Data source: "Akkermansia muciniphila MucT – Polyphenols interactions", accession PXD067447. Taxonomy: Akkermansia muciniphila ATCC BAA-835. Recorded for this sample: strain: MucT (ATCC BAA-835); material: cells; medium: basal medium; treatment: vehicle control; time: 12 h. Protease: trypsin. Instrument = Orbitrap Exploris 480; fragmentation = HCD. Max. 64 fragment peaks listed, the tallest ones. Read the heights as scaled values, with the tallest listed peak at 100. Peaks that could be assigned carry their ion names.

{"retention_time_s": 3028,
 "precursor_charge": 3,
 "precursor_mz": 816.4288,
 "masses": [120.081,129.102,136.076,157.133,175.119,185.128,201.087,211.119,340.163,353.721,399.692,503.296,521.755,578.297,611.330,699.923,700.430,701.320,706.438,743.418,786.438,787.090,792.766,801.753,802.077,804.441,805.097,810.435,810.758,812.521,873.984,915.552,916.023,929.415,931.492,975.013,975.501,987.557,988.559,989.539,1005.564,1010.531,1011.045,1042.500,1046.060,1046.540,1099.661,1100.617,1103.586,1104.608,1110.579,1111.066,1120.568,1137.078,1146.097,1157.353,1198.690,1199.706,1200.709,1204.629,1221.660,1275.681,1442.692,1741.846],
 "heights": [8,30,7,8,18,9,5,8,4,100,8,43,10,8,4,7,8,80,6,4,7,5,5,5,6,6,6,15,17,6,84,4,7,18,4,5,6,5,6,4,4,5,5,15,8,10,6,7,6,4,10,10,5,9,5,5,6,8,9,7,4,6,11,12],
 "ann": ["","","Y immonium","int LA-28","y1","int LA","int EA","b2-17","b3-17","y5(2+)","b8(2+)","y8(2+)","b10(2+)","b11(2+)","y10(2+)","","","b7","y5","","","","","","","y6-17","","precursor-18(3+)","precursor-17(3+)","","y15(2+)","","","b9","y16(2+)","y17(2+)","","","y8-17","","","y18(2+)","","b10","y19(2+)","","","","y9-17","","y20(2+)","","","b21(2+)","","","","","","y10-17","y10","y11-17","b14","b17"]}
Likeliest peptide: AREAASDPMLLATDLADYLVRR
ID confidence: very strong, 99%
Alternative assignments: none
Mods: none; Share of listed intensity explained: 73%; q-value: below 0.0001; Species: Akkermansia muciniphila; Stretches of unproven order: A1-R2, T13-D14, L15-D17, Y18-R21